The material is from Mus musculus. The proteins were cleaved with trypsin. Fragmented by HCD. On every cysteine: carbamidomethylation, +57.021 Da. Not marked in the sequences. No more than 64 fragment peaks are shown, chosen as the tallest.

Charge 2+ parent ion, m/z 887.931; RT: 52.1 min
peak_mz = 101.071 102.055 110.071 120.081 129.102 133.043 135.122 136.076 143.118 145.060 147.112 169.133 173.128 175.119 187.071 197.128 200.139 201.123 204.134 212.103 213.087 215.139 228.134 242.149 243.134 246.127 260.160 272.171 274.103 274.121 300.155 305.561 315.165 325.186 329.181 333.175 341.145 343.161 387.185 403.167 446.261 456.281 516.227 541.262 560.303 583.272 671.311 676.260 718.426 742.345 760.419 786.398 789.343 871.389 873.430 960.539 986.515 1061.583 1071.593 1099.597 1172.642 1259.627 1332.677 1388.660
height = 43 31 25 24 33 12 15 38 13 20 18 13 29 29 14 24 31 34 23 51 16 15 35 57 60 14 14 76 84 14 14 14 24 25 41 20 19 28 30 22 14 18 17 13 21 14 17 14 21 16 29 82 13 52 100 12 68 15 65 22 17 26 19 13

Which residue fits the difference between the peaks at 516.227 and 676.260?
The peaks are 160.033 apart, matching cysteine (C) with carbamidomethylation with residue mass 160.031.

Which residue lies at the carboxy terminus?
K, lysine.

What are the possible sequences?
SGELECIISPENIEGK
Confidence in the match: very strong, 99%

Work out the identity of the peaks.
- y8, 873.430
- b3, 274.103
- y7, 786.398
- y9, 986.515
- y1-H2O, 129.102
- imm. E, 102.055
- b4, 387.185
- y11, 1259.627
- y3-H2O, 315.165
- y2, 204.134
- y10, 1099.597
- internal LEC, 403.167
- y5, 560.303
- y3, 333.175
- b2, 145.060
- internal PEN, 341.145
- y1, 147.112
- b5, 516.227
- internal GEL, 300.155
- b6, 676.260
- y4, 446.261
- internal PENIE, 583.272
- b7, 789.343
- y12, 1388.660
- imm. C(cam), 133.043

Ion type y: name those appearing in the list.
y1, y2, y3, y4, y5, y7, y8, y9, y10, y11 and y12.

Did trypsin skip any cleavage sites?
The peptide contains none.

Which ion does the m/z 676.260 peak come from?
The ion observed at m/z 676.260 is b6. It represents the first 6 residues (SGELEC), charge 1+.